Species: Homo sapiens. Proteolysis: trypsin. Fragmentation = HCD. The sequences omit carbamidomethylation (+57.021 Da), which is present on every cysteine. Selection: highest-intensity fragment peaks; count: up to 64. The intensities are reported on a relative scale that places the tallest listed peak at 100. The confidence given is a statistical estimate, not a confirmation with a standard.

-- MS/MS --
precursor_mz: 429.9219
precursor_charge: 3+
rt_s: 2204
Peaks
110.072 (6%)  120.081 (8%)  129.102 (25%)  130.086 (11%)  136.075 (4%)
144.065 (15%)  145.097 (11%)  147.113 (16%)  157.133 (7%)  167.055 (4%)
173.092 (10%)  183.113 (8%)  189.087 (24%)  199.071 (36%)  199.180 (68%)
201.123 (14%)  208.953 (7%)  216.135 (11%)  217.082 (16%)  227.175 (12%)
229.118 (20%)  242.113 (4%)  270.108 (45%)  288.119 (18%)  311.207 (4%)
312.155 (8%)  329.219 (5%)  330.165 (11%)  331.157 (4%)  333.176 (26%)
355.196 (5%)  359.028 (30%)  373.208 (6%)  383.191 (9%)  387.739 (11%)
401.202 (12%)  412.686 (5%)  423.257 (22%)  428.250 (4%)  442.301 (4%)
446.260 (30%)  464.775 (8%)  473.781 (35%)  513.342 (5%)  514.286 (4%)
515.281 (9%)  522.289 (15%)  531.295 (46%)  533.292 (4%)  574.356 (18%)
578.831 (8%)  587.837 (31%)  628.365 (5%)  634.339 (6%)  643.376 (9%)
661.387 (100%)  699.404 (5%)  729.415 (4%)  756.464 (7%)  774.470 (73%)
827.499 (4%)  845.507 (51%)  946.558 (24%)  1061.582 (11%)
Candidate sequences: {"ILDTALSKIGEK": 0.99}
Theoretical neutral mass: 1286.7446 Da
Mass error: -0.5 ppm
Explained intensity: 86%
Protein's organism: Homo sapiens
Fragment ions: 661.387 (y6); 774.470 (y7); 199.180 (a2); 845.507 (y8); 531.295 (y10(2+)); 270.108 (internal DTA-18); 199.071 (internal DT-18); 473.781 (y9(2+)); 587.837 (y11(2+)); 446.260 (y4); 333.176 (y3); 129.102 (y1-18); 189.087 (internal DT-28); 946.558 (y9); 423.257 (y8(2+)); 229.118 (internal LD); 574.356 (y5); 288.119 (internal DTA); 147.113 (y1); 217.082 (internal DT); 522.289 (y10-18(2+)); 201.123 (internal LS); 227.175 (b2); 401.202 (internal LDTA); 387.739 (y7(2+)); 330.165 (internal LDT); 130.086 (y1-17); 216.135 (internal SK); 1061.582 (y10); 145.097 (internal TA-28); 173.092 (internal TA); 643.376 (y6-18); 578.831 (y11-18(2+)); 312.155 (internal LDT-18); 183.113 (internal LS-18); 464.775 (y9-18(2+)); 756.464 (y7-18); 373.208 (internal TALS); 329.219 (internal LSK); 442.301 (internal LSKI); 428.250 (y4-18); 827.499 (y8-18); 514.286 (b5); 311.207 (internal LSK-18)